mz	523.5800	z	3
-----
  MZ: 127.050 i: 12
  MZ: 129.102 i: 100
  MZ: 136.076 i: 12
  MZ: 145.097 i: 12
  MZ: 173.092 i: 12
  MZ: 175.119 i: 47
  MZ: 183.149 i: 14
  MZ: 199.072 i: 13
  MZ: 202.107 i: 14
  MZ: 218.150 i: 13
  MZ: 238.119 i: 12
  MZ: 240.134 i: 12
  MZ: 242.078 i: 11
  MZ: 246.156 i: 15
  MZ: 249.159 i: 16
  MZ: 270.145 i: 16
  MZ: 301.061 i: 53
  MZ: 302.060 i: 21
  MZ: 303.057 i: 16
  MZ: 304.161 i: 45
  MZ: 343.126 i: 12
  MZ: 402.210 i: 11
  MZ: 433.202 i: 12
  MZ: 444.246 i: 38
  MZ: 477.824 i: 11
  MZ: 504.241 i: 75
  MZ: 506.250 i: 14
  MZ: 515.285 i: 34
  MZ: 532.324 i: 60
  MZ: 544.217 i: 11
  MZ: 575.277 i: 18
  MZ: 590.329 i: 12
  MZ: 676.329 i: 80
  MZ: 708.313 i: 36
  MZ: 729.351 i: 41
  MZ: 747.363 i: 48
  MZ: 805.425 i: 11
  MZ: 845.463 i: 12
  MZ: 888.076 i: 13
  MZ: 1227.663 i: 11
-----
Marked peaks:
m/z 175.119: y1+
m/z 304.161: y2+
m/z 433.202: y3+
m/z 504.241: y4+
m/z 575.277: y5+
m/z 676.329: y6+
m/z 729.351: y7-H2O+
m/z 747.363: y7+
Proposed sequence: QDHAQ(+0.98)QLATAAEER
Assignment confidence: very low, 30%
Alternative assignments: QDHAQQ(+0.98)LATAAEER (very low, 25%); QDHAQQLATAAEER via the M+1 peak (very low, 25%); Q(+0.98)DHAQQLATAAEER (very low, 15%)
Taxon: Homo sapiens

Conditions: Species: Homo sapiens. Protease for the digest: trypsin. The fragments were produced by HCD.